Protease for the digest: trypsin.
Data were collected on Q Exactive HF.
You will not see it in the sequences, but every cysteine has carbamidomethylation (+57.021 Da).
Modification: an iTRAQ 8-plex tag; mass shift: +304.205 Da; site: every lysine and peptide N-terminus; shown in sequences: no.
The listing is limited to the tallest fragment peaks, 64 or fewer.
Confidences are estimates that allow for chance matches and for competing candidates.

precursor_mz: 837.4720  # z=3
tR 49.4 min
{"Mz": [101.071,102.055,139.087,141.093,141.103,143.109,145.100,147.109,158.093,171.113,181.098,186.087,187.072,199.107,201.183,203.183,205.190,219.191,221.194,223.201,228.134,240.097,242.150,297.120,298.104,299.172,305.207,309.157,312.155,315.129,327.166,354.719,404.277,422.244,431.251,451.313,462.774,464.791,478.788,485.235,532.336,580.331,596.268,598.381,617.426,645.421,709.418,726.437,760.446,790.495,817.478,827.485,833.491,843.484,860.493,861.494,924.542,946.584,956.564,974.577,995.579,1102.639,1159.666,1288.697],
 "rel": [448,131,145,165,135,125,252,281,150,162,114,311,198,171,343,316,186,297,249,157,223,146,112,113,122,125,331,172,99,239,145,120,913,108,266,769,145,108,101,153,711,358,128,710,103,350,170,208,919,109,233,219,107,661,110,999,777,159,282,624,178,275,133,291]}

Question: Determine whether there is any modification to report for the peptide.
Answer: No, none to report.

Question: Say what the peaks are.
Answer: 861.49 b5, 760.45 b4, 404.28 b1, 924.54 y5, 451.31 y1, 532.34 b2, 598.38 y2, 843.48 b5-18, 974.58 b6, 101.07 imm. Q, 645.42 b3, 186.09 internal QG, 1288.70 b9, 956.56 b6-18, 1102.64 b7, 315.13 internal QGE, 228.13 internal LN, 827.49 y4, 726.44 y3, 187.07 internal GE, 995.58 y6, 199.11 internal PT, 709.42 y3-17, 171.11 internal PT-28, 946.58 a6, 158.09 internal QG-28, 327.17 internal PTQ, 462.77 y5^2, 1159.67 b8, 102.06 imm. E, 299.17 internal IQG, 181.10 internal PT-18, 297.12 internal QGE-18, 242.15 internal QL, 617.43 a3

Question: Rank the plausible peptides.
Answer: VQLDTIQGELNAPTQFK
Match probability: 99%
Close rivals: n/a